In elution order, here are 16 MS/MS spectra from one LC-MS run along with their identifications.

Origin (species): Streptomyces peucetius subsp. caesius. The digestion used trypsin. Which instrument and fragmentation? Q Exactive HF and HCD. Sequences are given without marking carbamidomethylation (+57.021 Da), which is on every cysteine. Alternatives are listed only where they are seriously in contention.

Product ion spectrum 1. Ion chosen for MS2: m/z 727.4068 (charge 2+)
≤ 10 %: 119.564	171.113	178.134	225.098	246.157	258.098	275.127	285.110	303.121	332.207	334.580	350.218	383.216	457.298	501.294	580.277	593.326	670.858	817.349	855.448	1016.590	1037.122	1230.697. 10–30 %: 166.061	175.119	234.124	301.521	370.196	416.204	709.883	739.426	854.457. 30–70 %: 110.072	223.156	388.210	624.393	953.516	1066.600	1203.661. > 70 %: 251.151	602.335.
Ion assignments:
  175.12 y1
  246.16 y2
  383.22 y3
  624.39 y5
  739.43 y6
  854.46 y7
  953.52 y8
  1066.60 y9
  1203.66 y10
  602.34 y10²⁺
  670.86 y11²⁺
  251.15 b2
  388.21 b3
  501.29 b4
  593.33 y10-H2O²⁺
  370.20 b3-H2O
  223.16 a2
  275.13 HH internal
  350.22 HLV internal
  110.07 imm H
Call: LHHLVDDKLHAR
Match confidence: 99%
Calculated monoisotopic mass: 1452.7950 Da
Explained intensity: 80%
Protein: DNA-directed RNA polymerase subunit beta (rpoB, A0ABY6IC83)
Neutral mass: 1452.799 Da

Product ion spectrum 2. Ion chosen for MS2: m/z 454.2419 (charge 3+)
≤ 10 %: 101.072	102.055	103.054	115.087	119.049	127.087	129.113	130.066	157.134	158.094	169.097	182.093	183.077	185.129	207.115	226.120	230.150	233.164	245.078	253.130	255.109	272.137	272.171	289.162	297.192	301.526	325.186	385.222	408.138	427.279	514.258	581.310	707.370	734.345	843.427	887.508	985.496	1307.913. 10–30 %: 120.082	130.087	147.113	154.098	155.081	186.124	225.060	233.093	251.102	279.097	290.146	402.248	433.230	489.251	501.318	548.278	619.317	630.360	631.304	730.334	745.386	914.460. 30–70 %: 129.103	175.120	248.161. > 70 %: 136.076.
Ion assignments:
  147.11 y1
  248.16 y2
  489.25 y8²⁺
  581.31 y10²⁺
  129.10 y1-H2O
  130.09 y1-NH3
  230.15 y2-H2O
  182.09 b2-H2O
  183.08 b2-NH3
  253.13 b3-H2O
  548.28 b10-H2O²⁺
  101.07 a1
  102.06 imm E
  129.11 imm R
Call: QAALTDRELDTK
Match confidence: 90%
Calculated monoisotopic mass: 1359.6994 Da
Explained intensity: 28%
Neutral mass: 1359.704 Da
Probably co-isolated: YDEVLNR (2+, m/z 454.73): y1 175.12, b2 279.10, y2 289.16, y3 402.25, b3 408.14, y5 630.36, y6 745.39

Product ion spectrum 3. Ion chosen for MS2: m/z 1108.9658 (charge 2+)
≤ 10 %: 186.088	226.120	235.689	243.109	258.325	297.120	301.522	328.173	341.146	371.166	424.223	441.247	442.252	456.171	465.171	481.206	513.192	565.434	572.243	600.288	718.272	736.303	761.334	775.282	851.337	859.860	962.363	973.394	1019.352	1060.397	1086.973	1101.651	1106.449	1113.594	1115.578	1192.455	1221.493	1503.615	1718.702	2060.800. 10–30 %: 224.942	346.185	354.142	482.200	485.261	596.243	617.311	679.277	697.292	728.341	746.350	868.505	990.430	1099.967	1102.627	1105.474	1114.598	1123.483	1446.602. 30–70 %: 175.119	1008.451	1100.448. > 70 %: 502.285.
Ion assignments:
  175.12 y1
  502.29 y5
  617.31 y6
  746.35 y7
  1008.45 y9
  1123.48 y10
  354.14 b4
  482.20 b5
  596.24 b6
  697.29 b7
  485.26 y5-NH3
  600.29 y6-NH3
  728.34 y7-H2O
  1105.47 y10-H2O
  1106.45 y10-NH3
  1446.60 y13-NH3
  1503.62 y14-NH3
  1718.70 y16-NH3
  859.86 y16-NH3²⁺
  465.17 b5-NH3
  679.28 b7-H2O
  736.30 b8-H2O
  1192.46 b12-NH3
  1099.97 precursor-H2O²⁺
  1100.45 precursor-NH3²⁺
  186.09 GQ internal
  226.12 PQ internal
  243.11 QN internal
  328.17 GGGR internal
  341.15 PQD internal
  371.17 QQN internal
  456.17 PQDD internal
  718.27 PQDDFD internal
Call: [Gln->pyro-Glu]-QGGQQNTGPQDDFDEDGGGRR
Match confidence: 99%
Calculated monoisotopic mass: 2215.9115 Da
Explained intensity: 71%
Protein: Transcription termination factor Rho (rho, A0ABY6IBZ3)
Neutral mass: 2215.917 Da

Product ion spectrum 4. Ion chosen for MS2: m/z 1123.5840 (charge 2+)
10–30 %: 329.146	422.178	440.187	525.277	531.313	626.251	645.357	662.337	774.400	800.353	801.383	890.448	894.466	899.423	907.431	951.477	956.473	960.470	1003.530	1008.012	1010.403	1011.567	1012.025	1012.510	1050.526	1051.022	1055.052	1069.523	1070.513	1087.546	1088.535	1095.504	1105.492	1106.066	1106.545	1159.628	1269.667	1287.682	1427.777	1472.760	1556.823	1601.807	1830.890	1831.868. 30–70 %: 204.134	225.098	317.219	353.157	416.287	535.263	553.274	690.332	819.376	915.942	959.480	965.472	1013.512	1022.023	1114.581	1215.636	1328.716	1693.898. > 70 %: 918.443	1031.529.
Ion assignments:
  204.13 y2
  317.22 y3
  416.29 y4
  531.31 y5
  645.36 y6
  774.40 y7
  959.48 y9
  1087.55 y10
  1215.64 y11
  1328.72 y12
  1427.78 y13
  1556.82 y14
  1693.90 y15
  1055.05 y20²⁺
  225.10 b2
  353.16 b4
  440.19 b5
  553.27 b6
  690.33 b7
  819.38 b8
  918.44 b9
  1031.53 b10
  1159.63 b11
  1287.68 b12
  1472.76 b14
  1601.81 b15
  1830.89 b17
  915.94 b17²⁺
  965.47 b18²⁺
  1022.02 b19²⁺
  1050.53 b20²⁺
  1069.52 y10-H2O
  1070.51 y10-NH3
  422.18 b5-H2O
  535.26 b6-H2O
  1013.51 b10-H2O
  1269.67 b12-H2O
  907.43 b17-NH3²⁺
  956.47 b18-H2O²⁺
  525.28 a6
  662.34 a7
  890.45 a9
  1003.53 a10
  1114.58 precursor-H2O²⁺
  329.15 NDV internal
  1051.02 b20²⁺ isotope
Call: HSGASLHEVIKQGQENDVIGK
Match confidence: 99%
Calculated monoisotopic mass: 2245.1451 Da
Explained intensity: 82%
Protein: Integration host factor (OGH68_06040, A0ABY6I266)
Neutral mass: 2245.153 Da

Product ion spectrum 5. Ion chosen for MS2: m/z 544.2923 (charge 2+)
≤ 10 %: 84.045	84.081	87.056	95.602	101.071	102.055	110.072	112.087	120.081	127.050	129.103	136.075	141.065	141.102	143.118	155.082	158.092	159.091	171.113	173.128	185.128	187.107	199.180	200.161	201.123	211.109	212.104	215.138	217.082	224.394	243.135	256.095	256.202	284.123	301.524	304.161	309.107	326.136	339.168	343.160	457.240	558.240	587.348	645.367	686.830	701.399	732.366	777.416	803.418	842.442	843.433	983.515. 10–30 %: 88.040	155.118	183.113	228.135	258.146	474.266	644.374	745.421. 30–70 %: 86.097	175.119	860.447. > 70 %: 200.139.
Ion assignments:
  175.12 y1
  304.16 y2
  474.27 y4
  587.35 y5
  644.37 y6
  745.42 y7
  860.45 y8
  228.14 b2
  343.16 b3
  158.09 y1-NH3
  457.24 y4-NH3
  842.44 y8-H2O
  211.11 b2-NH3
  326.14 b3-NH3
  87.06 a1
  200.14 a2
  143.12 GL-CO internal
  171.11 GL internal
  215.14 LE-CO internal
  217.08 DT internal
  243.14 LE internal
  84.05 imm E-H2O
  86.10 imm L/I
  88.04 imm D
  102.06 imm E
  112.09 imm R-NH3
Call: NIDTGLGLER
Match confidence: 99%
Calculated monoisotopic mass: 1086.5669 Da
Explained intensity: 69%
Protein: Alanine--tRNA ligase (alaS, A0ABY6I5S0)
Neutral mass: 1086.570 Da

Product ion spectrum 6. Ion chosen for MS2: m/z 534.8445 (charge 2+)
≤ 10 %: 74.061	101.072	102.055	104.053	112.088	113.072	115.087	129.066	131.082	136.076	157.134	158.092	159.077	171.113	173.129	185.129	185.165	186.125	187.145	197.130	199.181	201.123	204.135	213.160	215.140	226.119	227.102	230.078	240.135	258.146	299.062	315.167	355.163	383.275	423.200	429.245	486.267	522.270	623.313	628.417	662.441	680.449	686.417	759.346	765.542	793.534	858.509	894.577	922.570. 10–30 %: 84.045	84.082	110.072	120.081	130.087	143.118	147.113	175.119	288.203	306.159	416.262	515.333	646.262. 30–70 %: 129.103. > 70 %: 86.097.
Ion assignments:
  147.11 y1
  686.42 y6
  383.28 b3
  680.45 b6
  793.53 b7
  922.57 b8
  129.10 y1-H2O
  130.09 y1-NH3
  258.15 y2-H2O
  894.58 y8-H2O
  288.20 b5-H2O²⁺
  662.44 b6-H2O
  765.54 a7
  84.05 imm E-H2O
  84.08 imm K-NH3
  86.10 imm L/I
  102.06 imm E
  112.09 imm R-NH3
Call: RLLPLSLEK
Match confidence: 95%
Calculated monoisotopic mass: 1067.6703 Da
Explained intensity: 46%
Neutral mass: 1067.674 Da

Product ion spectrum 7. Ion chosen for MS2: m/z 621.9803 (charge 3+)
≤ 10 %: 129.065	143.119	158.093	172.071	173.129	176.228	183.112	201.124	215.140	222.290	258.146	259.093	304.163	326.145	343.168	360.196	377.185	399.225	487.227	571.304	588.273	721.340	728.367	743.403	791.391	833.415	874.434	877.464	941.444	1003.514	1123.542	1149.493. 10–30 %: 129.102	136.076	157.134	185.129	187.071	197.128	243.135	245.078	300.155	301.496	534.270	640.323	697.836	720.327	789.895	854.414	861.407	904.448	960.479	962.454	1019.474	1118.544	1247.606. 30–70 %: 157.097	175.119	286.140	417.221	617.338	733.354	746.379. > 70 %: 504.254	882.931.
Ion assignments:
  175.12 y1
  360.20 y3
  417.22 y4
  504.25 y5
  617.34 y6
  746.38 y7
  861.41 y8
  960.48 y9
  1123.54 y10
  640.32 y11²⁺
  697.84 y12²⁺
  733.35 y13²⁺
  789.90 y14²⁺
  854.41 y15²⁺
  882.93 y16²⁺
  157.10 b2
  286.14 b3
  399.23 b4
  904.45 b8
  1003.51 b9
  1118.54 b10
  1247.61 b11
  158.09 y1-NH3
  343.17 y3-NH3
  487.23 y5-NH3
  728.37 y7-H2O
  129.10 a2
  258.15 a3
  157.13 LA-CO internal
  173.13 LS-CO internal
  183.11 LS-H2O internal
  185.13 LA internal
  187.07 GE internal
  201.12 LS internal
  215.14 EL-CO internal
  243.14 EL internal
  245.08 DE internal
  300.16 GEL internal
  534.27 DRYV internal
  136.08 imm Y
Call: VGELADRYVDELSGGQR
Match confidence: 99%
Calculated monoisotopic mass: 1862.9123 Da
Explained intensity: 82%
Protein: ABC transporter ATP-binding protein (OGH68_07720, A0ABY6I3F8)
Neutral mass: 1862.919 Da

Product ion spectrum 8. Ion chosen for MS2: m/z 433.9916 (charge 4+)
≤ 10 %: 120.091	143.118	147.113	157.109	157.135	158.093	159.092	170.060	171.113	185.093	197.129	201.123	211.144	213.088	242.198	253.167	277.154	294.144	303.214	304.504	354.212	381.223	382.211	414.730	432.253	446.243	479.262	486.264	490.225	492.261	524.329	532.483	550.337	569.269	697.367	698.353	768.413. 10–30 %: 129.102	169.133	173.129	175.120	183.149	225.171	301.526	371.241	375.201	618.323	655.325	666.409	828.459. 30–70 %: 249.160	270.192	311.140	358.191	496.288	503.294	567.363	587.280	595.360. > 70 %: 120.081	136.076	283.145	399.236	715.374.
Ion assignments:
  147.11 y1
  303.21 y2
  432.25 y3
  503.29 y4
  618.32 y5
  715.37 y6
  358.19 y6²⁺
  828.46 y7
  414.73 y7²⁺
  270.19 b2
  399.24 b3
  496.29 b4
  595.36 b5
  129.10 y1-H2O
  486.26 y4-NH3
  697.37 y6-H2O
  698.35 y6-NH3
  253.17 b2-NH3
  381.22 b3-H2O
  382.21 b3-NH3
  479.26 b4-NH3
  242.20 a2
  371.24 a3
  567.36 a5
  169.13 PV-CO internal
  183.15 IP-CO internal
  185.09 PD-CO internal
  197.13 PV internal
  211.14 IP internal
  213.09 PD internal
  249.16 YI-CO internal
  277.15 YI internal
  283.15 FY-CO internal
  311.14 FY internal
  569.27 PDAER internal
  120.08 imm F
  136.08 imm Y
Call: RLEPVFYIPDAERK
Match confidence: 99%
Calculated monoisotopic mass: 1731.9308 Da
Explained intensity: 80%
Protein: Flavin-dependent thymidylate synthase (thyX, A0ABY6IF17)
Neutral mass: 1731.937 Da

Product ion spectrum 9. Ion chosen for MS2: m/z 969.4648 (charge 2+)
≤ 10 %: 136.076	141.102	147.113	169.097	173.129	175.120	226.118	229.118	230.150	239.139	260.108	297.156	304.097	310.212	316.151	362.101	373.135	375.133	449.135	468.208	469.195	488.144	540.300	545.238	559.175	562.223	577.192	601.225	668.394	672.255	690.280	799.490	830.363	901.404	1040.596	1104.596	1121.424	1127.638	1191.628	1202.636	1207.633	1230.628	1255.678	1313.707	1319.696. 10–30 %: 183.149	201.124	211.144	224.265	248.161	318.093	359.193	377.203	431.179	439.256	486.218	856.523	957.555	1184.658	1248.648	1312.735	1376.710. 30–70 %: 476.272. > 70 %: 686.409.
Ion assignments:
  147.11 y1
  248.16 y2
  377.20 y3
  476.27 y4
  686.41 y6
  799.49 y7
  856.52 y8
  957.56 y9
  1104.60 y10
  1191.63 y11
  1248.65 y12
  1319.70 y13
  1376.71 y14
  201.12 b2
  316.15 b3
  431.18 b4
  562.22 b5
  690.28 b7
  230.15 y2-H2O
  359.19 y3-H2O
  668.39 y6-H2O
  1040.60 y10-CH4SO
  1127.64 y11-CH4SO
  1184.66 y12-CH4SO
  1230.63 y12-H2O
  601.23 b6-H2O
  1121.42 b12-H2O
  173.13 a2
  183.15 LP-CO internal
  211.14 LP internal
  229.12 VE internal
  260.11 MGA internal
  304.10 DMG internal
  310.21 PIV internal
  318.09 SDD internal
  362.10 DDM internal
  375.13 DMGA internal
  439.26 PIVE internal
  449.14 SDDM internal
  540.30 PIVET internal
Call: LSDDMGAGSM[Oxidation]TGLPIVETK
Match confidence: 99%
Calculated monoisotopic mass: 1936.9122 Da
Explained intensity: 79%
Protein: ATP synthase subunit alpha (atpA, A0ABY6IC07)
Neutral mass: 1936.915 Da

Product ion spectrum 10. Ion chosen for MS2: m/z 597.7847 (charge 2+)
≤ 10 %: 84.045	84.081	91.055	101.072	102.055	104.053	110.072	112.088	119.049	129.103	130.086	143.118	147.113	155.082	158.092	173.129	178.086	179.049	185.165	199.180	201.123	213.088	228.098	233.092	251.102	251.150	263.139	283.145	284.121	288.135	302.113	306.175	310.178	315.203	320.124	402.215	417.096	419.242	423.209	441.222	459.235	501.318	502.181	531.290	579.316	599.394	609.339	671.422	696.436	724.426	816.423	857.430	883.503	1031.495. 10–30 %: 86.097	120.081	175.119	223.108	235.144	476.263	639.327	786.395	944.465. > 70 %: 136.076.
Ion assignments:
  175.12 y1
  419.24 y3
  476.26 y4
  639.33 y5
  786.40 y6
  857.43 y7
  944.47 y8
  1031.50 y9
  251.10 b2
  158.09 y1-NH3
  402.22 y3-NH3
  459.24 y4-NH3
  233.09 b2-H2O
  320.12 b3-H2O
  223.11 a2
  155.08 GP internal
  112.09 imm R-NH3
  120.08 imm F
  136.08 imm Y
Call: YSSAFYGPFR
Match confidence: 99%
Calculated monoisotopic mass: 1193.5506 Da
Explained intensity: 57%
Neutral mass: 1193.555 Da

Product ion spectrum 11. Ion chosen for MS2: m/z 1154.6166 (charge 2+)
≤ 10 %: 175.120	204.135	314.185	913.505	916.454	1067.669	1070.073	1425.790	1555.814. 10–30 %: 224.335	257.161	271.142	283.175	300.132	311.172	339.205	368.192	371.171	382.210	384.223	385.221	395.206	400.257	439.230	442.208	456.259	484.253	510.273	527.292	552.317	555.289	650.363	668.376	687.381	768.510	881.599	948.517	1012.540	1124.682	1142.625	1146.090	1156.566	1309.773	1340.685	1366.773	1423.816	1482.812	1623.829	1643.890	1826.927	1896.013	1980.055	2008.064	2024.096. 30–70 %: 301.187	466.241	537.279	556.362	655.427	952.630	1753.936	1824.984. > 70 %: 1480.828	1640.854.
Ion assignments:
  204.14 y2
  301.19 y3
  400.26 y4
  556.36 y5
  655.43 y6
  768.51 y7
  881.60 y8
  952.63 y9
  1067.67 y10
  1124.68 y11
  1309.77 y13
  1366.77 y14
  1423.82 y15
  1480.83 y16
  1640.85 y17
  1753.94 y18
  1824.98 y19
  1896.01 y20
  948.52 y20²⁺
  2024.10 y22
  1012.54 y22²⁺
  484.25 b7
  555.29 b8
  668.38 b9
  2008.06 b23
  283.18 y3-H2O
  1623.83 y17-NH3
  395.21 b6-H2O
  466.24 b7-H2O
  537.28 b8-H2O
  650.36 b9-H2O
  456.26 a7
  527.29 a8
  1980.06 a23
  1146.09 precursor-NH3²⁺
  271.14 GAAA internal
  300.13 GGGQ internal
Call: GGGIGAAALCGGGGQGDALIVRVPGK
Match confidence: 99%
Calculated monoisotopic mass: 2307.2117 Da
Explained intensity: 74%
Neutral mass: 2307.219 Da

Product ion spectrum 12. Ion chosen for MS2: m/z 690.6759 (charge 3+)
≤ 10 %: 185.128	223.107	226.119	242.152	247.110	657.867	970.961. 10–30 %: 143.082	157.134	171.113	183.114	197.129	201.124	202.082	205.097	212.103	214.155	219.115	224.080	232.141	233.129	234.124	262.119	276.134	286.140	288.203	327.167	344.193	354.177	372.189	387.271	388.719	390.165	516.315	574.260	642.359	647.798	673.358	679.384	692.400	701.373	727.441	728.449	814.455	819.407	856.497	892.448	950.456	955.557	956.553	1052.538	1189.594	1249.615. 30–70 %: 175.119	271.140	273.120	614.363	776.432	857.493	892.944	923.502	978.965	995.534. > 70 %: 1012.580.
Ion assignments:
  175.12 y1
  387.27 y3
  516.32 y4
  679.38 y5
  776.43 y6
  388.72 y6²⁺
  923.50 y7
  1052.54 y8
  1189.59 y9
  673.36 y10²⁺
  819.41 y12²⁺
  892.94 y13²⁺
  950.46 y14²⁺
  978.97 y15²⁺
  171.11 b2
  286.14 b3
  574.26 b9²⁺
  647.80 b10²⁺
  390.17 PYE internal
Call: IGDFYERHEFPYEIVR
Match confidence: 99%
Calculated monoisotopic mass: 2069.0007 Da
Explained intensity: 35%
Protein: Acyl-CoA dehydrogenase family protein (OGH68_12660, A0ABY6I5H7)
Neutral mass: 2069.006 Da

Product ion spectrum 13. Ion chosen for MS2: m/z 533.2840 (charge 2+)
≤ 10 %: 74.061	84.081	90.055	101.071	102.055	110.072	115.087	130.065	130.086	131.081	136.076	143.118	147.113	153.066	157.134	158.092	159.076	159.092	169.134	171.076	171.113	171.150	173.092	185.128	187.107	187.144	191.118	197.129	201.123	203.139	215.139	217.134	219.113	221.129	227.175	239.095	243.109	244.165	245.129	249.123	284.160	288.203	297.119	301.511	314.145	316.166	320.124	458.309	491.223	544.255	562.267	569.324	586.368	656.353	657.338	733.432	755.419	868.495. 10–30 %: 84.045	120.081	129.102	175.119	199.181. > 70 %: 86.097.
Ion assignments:
  90.06 y1
  203.14 y2
  249.12 b2
  491.22 b4
  562.27 b5
  185.13 y2-H2O
  544.26 b5-H2O
  657.34 b6-H2O
  74.06 a1
  221.13 a2
  187.14 TL-CO internal
  197.13 TL-H2O internal
  201.12 LS internal
  215.14 TL internal
  243.11 NQ internal
  314.15 NQA internal
  84.05 imm Q-NH3
  86.10 imm L/I
  101.07 imm Q
  120.08 imm F
Call: TFNQALSTLA
Match confidence: 99%
Calculated monoisotopic mass: 1064.5502 Da
Explained intensity: 52%
Neutral mass: 1064.553 Da

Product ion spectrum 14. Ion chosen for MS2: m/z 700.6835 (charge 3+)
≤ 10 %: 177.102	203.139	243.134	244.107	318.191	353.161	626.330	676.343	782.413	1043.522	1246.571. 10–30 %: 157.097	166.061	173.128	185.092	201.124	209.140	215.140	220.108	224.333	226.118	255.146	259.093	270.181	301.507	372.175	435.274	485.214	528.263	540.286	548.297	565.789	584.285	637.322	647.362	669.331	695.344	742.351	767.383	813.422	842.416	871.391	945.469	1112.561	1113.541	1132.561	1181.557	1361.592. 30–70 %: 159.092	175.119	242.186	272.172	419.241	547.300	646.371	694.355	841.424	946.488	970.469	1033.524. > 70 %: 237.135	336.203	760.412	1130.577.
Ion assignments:
  175.12 y1
  272.17 y2
  419.24 y3
  547.30 y4
  646.37 y5
  760.41 y6
  946.49 y7
  1033.52 y8
  1130.58 y9
  565.79 y9²⁺
  237.14 b2
  336.20 b3
  435.27 b4
  694.36 b7
  841.42 b8
  970.47 b9
  255.15 y2-NH3
  1112.56 y9-H2O
  1113.54 y9-NH3
  695.34 y11-NH3²⁺
  318.19 b3-H2O
  676.34 b7-H2O
  209.14 a2
  813.42 a8
  157.10 PS-CO internal
  185.09 PS internal
  485.21 PSWN internal
  584.29 PSWNV internal
  159.09 imm W
Call: VHVVSDGFEPSWNVQFPR
Match confidence: 99%
Calculated monoisotopic mass: 2099.0225 Da
Explained intensity: 69%
Protein: WGR domain-containing protein (OGH68_25390, A0ABY6IBW6)
Neutral mass: 2099.029 Da

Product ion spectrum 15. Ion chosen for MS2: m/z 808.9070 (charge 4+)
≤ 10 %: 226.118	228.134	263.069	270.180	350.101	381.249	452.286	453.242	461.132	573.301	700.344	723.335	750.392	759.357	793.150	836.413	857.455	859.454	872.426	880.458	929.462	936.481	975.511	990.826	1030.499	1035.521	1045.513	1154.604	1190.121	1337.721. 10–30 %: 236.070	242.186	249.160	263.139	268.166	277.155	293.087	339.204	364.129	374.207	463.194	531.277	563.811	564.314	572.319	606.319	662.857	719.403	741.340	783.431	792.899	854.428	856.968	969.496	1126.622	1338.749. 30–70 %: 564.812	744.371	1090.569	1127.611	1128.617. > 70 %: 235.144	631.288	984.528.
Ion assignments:
  572.32 y6
  606.32 y11²⁺
  662.86 y12²⁺
  719.40 y13²⁺
  783.43 y14²⁺
  856.97 y15²⁺
  984.53 y18²⁺
  1090.57 y20²⁺
  1154.60 y21²⁺
  1190.12 y22²⁺
  880.46 y24³⁺
  990.83 y27³⁺
  263.14 b2
  975.51 y18-H2O²⁺
  235.14 a2
  226.12 APG internal
  350.10 SDM[Oxidation] internal
  452.29 QILP internal
Call: VYESDM[Oxidation]IAKPDPGTFQILPWRAEAPGTAR
Match confidence: 90%
Calculated monoisotopic mass: 3231.6023 Da
Explained intensity: 36%
Neutral mass: 3231.599 Da

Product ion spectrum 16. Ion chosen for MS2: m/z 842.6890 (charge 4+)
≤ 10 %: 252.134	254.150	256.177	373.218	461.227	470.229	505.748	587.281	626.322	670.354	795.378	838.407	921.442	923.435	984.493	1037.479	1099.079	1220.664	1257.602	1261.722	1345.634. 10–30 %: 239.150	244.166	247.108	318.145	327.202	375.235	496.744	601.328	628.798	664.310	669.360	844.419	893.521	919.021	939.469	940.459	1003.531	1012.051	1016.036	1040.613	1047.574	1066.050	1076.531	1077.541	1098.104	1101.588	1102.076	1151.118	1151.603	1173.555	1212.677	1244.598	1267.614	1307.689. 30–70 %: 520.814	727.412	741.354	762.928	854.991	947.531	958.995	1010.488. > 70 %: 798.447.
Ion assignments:
  375.24 y3
  601.33 y5
  1040.61 y9
  520.81 y9²⁺
  727.41 y13²⁺
  762.93 y14²⁺
  798.45 y15²⁺
  854.99 y16²⁺
  919.02 y17²⁺
  947.53 y18²⁺
  1012.05 y19²⁺
  1047.57 y20²⁺
  1098.10 y21²⁺
  256.18 b2
  626.32 b6
  741.35 b7
  838.41 b8
  470.23 b9²⁺
  1010.49 b10
  505.75 b10²⁺
  1173.56 b11
  587.28 b11²⁺
  1345.63 b13
  1003.53 y19-NH3²⁺
  239.15 b2-NH3
  921.44 b9-H2O
  461.23 b9-H2O²⁺
  496.74 b10-H2O²⁺
  628.80 b12-H2O²⁺
Call: VRPSDADPTAYTAEGQLAAGQIDAIVRPESLR
Match confidence: 99%
Calculated monoisotopic mass: 3366.7168 Da
Explained intensity: 58%
Neutral mass: 3366.727 Da